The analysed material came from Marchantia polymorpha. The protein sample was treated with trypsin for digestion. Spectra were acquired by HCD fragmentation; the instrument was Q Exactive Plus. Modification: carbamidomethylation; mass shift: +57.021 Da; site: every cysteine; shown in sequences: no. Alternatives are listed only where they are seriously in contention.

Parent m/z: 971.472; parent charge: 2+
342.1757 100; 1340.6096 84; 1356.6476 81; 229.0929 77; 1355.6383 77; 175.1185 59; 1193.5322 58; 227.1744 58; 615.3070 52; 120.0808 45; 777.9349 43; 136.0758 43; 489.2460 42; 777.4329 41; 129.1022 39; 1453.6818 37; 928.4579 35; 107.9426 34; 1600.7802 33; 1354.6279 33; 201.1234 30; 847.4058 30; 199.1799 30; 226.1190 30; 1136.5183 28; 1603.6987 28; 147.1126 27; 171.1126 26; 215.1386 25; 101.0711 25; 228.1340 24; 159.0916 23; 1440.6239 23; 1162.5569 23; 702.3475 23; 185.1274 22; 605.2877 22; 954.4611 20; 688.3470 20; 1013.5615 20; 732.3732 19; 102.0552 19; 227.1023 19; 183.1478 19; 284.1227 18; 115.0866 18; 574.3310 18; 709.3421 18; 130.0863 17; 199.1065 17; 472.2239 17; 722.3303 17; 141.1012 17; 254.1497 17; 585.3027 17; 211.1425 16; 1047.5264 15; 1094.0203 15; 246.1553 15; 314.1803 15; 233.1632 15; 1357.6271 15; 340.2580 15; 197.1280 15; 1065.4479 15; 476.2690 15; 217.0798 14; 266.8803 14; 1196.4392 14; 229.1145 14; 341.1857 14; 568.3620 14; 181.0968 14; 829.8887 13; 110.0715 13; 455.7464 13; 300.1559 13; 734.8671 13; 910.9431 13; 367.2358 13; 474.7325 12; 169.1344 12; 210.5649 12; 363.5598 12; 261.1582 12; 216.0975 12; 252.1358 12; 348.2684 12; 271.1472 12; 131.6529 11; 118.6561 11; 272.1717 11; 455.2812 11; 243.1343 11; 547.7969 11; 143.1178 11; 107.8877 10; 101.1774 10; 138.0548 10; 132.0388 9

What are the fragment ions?
101.0711 [imm Q], 102.0552 [imm E], 120.0808 [imm F], 129.1022 [y1-H2O], 130.0863 [y1-NH3], 147.1126 [y1], 229.0929 [b2], 314.1803 [a3], 342.1757 [b3], 472.2239 [b4-NH3], 489.2460 [b4], 585.3027 [b5-NH3], 615.3070 [y5], 702.3475 [y6], 732.3732 [b6-NH3], 1136.5183 [y10], 1193.5322 [y11], 1340.6096 [y12], 1453.6818 [y13], 1600.7802 [y14]

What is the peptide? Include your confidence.
NNLFIFGGEFTSPNQEK
Chance of being right: 99%
Likely interfering peptide: LLLYDYDTVELANMNR (2+), giving 175.1185 [y1], 227.1744 [b2], 340.2580 [b3], 847.4058 [y7], 1047.5264 [y9], 1162.5569 [y10], 1603.6987 [y13]